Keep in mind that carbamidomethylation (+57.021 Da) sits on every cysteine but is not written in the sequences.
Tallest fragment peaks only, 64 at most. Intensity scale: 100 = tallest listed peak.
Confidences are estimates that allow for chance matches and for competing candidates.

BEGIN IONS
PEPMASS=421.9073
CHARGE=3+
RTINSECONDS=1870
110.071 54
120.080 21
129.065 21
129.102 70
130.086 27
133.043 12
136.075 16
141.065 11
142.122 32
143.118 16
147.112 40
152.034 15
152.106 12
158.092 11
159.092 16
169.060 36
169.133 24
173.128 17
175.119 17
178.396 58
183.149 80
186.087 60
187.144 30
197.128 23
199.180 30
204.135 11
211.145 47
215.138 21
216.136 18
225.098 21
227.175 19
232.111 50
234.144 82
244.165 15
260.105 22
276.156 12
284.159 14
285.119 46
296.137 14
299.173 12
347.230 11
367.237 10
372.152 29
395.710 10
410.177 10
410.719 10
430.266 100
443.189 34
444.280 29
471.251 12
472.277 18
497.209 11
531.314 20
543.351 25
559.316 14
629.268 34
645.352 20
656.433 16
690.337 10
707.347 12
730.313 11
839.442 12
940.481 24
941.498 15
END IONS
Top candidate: PLITGHNSPLSK
Assignment confidence: confident, 99%
Mods: none | Molecular formula: C56H94N16O17 | Intensity explained: 34% | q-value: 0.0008 | Protein: Chitinase-3-like protein 2 (CHI3L2, Q15782) | Protein positions: 221-232 | Neutral mass: 1262.700 Da | Stretches of unproven order: P1-L2, G5-H6
Identified fragments: 110.071 is immonium H | 129.102 is y1-H2O | 130.086 is y1-NH3 | 147.112 is y1 | 183.149 is a2 | 211.145 is b2 | 216.136 is y2-H2O | 234.144 is y2 | 296.137 is internal-TGH | 347.230 is y3 | 410.177 is internal-TGHN | 410.719 is b8++ | 444.280 is y4 | 531.314 is y5 | 645.352 is y6 | 839.442 is y8 | 940.481 is y9

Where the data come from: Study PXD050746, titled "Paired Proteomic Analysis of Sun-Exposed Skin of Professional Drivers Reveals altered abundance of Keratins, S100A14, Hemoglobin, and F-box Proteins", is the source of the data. Derived from Homo sapiens. Sample details: material: facial skin (microdermabrasion sample). The protease here was trypsin. Instrument used: Orbitrap Fusion Lumos. Fragmentation used: HCD.